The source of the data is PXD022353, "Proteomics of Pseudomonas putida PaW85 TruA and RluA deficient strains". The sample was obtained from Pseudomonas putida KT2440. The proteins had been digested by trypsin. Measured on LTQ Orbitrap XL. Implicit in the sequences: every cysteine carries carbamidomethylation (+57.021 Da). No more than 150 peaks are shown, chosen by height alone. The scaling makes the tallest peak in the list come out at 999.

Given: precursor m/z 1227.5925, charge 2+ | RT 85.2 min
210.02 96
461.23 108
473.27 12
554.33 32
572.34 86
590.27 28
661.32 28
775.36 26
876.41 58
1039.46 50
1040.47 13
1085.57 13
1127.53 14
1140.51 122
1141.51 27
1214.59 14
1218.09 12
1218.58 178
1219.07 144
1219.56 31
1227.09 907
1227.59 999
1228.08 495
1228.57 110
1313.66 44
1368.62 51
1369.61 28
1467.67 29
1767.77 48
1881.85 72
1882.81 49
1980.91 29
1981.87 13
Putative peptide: VTGSKVNGNEVEVTYTNAEGEQK as its M+1 isotope (prob. 0.90)
Intensity explained: 87%; Precursor neutral mass: 2453.170 Da (M+1 peak); Order not fixed by the main ion series: V1-K5, G8-E10, G20-K23
Peak assignments: 461.23 is y4 | 473.27 is b5 | 554.33 is b6-H2O | 572.34 is b6 | 590.27 is y5 | 661.32 is y6 | 775.36 is y7 | 876.41 is y8 | 1039.46 is y9 | 1085.57 is b11 | 1140.51 is y10 | 1141.51 is y10 13C | 1214.59 is b12 | 1218.09 is parent-H2O++ | 1218.58 is parent-NH3++ | 1227.09 is parent++ | 1227.59 is parent++ 13C | 1228.08 is parent++ 13C2 | 1313.66 is b13 | 1368.62 is y12 | 1467.67 is y13 | 1767.77 is y16 | 1881.85 is y17 | 1980.91 is y18